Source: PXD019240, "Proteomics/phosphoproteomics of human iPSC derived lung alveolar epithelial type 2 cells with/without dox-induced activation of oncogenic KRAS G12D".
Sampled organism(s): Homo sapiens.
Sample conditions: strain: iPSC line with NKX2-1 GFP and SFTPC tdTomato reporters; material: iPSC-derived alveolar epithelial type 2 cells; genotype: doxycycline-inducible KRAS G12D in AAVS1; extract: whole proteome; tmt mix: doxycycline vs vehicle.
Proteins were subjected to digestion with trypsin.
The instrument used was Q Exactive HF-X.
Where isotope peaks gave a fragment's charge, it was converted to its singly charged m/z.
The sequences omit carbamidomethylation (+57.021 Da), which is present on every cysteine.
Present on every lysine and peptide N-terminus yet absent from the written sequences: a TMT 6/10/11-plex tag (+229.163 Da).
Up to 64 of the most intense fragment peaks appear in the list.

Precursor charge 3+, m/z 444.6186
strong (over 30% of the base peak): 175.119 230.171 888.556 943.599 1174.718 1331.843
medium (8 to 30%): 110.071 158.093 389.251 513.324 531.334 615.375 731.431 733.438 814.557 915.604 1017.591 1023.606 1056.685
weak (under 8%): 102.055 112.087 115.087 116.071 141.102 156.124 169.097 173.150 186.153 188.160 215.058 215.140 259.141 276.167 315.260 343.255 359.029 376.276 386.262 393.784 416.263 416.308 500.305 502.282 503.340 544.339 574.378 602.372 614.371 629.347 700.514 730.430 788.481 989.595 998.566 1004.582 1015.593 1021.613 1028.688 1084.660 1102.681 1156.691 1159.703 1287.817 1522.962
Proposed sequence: LKNEITR (0.99)
Mods: only the fixed ones | Precursor error: +0.1 ppm | Cleavages seen: 6 of 6 | Species: Homo sapiens | Measured neutral mass: 1330.834 Da | Order taken from the database: none
Ions assigned: 102.06 is Imm-E; 112.09 is Imm-R-NH3; 158.09 is y(1)-NH3+; 175.12 is y(1)+; 230.17 is whole tag; 259.14 is y(2)-NH3+; 276.17 is y(2)+; 315.26 is a(1)+; 343.26 is b(1)+; 389.25 is y(3)+; 700.51 is b(2)+; 814.56 is b(3)+; 915.60 is a(4)+; 943.60 is b(4)+; 989.60 is y(6)+; 1028.69 is a(5)+; 1056.69 is b(5)+; 1331.84 is precursor+